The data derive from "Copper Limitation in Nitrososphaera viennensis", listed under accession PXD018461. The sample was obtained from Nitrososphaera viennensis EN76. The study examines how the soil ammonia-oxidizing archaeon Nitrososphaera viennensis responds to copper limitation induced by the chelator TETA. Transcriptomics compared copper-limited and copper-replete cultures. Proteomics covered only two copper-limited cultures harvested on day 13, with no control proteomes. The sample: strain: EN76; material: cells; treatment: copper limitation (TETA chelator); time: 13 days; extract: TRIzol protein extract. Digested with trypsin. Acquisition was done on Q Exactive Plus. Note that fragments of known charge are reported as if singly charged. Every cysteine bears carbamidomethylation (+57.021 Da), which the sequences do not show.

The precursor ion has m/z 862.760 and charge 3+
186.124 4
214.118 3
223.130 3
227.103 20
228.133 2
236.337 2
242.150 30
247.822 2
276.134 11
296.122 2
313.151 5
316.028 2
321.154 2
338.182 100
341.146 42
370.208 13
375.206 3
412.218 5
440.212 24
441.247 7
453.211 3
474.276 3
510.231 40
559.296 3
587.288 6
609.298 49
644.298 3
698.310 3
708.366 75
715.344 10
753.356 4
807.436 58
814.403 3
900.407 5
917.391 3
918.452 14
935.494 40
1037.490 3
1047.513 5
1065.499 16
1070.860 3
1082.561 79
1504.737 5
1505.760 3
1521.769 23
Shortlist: {"LQQAFSDAGFPENVFQVVVGDYR": "confident"}
Modified residues: none | Molecular formula: C118H172N30O36 | Protein: Succinate-semialdehyde dehydrogenase (gabD, A0A060HQR8) | Location: 168-190 | Organism: Nitrososphaera viennensis | Order taken from the database: L1-Q2, F5-F10, P11-V14, Y22-R23
Fragment matches: 338.18 y2 +YR | 453.21 y3 +D | 510.23 y4 +G | 609.30 y5 +V | 708.37 y6 +V | 807.44 y7 +V | 935.49 y8 +Q | 1082.56 y9 +F | 1521.77 y13 | 242.15 b2 +LQ | 370.21 b3 +Q | 441.25 b4 +A | 1065.50 b10 | 321.15 y2-NH3 | 186.12 NV-CO internal | 214.12 NV internal | 227.10 PE internal | 228.13 QV internal | 276.13 FQ internal | 341.15 PEN internal | 440.21 PENV internal | 715.34 PENVFQ internal